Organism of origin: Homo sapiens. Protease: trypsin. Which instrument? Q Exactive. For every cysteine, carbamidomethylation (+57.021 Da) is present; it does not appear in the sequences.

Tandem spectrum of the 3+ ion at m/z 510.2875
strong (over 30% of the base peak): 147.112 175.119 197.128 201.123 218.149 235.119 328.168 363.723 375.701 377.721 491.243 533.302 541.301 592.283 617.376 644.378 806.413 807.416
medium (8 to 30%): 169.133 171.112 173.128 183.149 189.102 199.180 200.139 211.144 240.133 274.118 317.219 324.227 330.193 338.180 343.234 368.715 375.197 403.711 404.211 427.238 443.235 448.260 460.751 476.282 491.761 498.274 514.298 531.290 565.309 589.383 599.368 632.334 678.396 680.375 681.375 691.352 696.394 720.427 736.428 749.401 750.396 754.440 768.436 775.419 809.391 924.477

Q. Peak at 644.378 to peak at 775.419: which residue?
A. The difference is 131.041, which corresponds to methionine (M), residue mass 131.040.

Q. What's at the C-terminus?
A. Lysine, symbol K.

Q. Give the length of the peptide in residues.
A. The peptide has 14 residues.

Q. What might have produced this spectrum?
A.
1) HPLLVGHMPVMVAK	confident

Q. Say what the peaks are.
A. 147.112 (y1); 200.139 (y2-H2O); 201.123 (y2-NH3); 218.149 (y2); 235.119 (b2); 317.219 (y3); 324.227 (internal-PLL); 328.168 (internal-MPV); 330.193 (b3-H2O); 368.715 (b7-H2O++); 377.721 (b7++); 427.238 (internal-PVMV); 448.260 (y4); 498.274 (internal-PVMVA); 541.301 (b10++); 589.383 (a6); 599.368 (b6-H2O); 617.376 (b6); 644.378 (y6); 696.394 (y13++); 736.428 (b7-H2O); 754.440 (b7); 775.419 (y7)

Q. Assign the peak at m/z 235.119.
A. m/z: 235.119 | Ion: b2 | Description: the first 2 residues (HP), charge 1+